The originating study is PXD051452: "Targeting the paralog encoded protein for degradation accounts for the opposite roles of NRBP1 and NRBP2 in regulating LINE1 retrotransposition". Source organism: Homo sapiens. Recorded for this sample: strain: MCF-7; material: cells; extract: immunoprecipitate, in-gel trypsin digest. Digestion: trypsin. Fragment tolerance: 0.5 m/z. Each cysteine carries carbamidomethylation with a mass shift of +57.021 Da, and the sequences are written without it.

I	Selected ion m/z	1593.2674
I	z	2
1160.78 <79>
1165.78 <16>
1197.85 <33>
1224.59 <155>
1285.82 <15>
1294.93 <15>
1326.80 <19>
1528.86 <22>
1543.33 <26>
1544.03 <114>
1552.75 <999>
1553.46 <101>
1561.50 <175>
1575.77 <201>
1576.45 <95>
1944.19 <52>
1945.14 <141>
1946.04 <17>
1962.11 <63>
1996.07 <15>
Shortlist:
1) QLYEEEIRELQSQISDTSVVLSM[+15.9949]DNSR (low)
Neutral mass: 3184.520 Da
Peak assignments: y11 at 1224.59; y18 at 1996.07; y21(2+) at 1197.85; b16 at 1962.11; b16-18 at 1944.19; b16-17 at 1945.14; b16-17 isotope at 1946.04